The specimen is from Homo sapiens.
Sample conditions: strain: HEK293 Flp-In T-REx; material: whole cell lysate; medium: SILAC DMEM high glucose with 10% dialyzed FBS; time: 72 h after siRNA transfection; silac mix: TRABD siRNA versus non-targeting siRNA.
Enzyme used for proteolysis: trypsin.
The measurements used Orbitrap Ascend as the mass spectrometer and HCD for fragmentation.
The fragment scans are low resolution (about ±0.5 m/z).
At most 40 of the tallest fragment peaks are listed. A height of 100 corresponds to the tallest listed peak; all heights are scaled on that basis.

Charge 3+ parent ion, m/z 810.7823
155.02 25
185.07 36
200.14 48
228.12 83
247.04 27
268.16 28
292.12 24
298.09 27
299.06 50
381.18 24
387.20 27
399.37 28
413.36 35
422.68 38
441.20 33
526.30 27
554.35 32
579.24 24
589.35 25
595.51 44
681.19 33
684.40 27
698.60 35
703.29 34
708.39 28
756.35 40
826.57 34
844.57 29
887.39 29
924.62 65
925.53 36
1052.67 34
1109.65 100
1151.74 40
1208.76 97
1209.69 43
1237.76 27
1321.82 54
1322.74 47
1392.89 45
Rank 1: QYSPLLAAFTTQGQSELTLLLK[Label:13C(6)15N(2)]
How sure: 99%
Modified residues: a heavy SILAC label on K22; Precursor error: -1.9 ppm; Matched intensity: 48%; Measured neutral mass: 2429.325 Da
Matched peaks:
y1: 155.02
y2: 268.16
b2: 292.12
y5^2: 298.09
y3: 381.18
b7^2: 387.20
b5: 589.35
y5: 595.51
b13-H2O^2: 681.19
b6-H2O: 684.40
y6: 708.39
b8: 844.57
y8: 924.62
y8 13C: 925.53
y9: 1052.67
y10: 1109.65
y21^2: 1151.74
y11: 1237.76
b12: 1321.82
b12 13C: 1322.74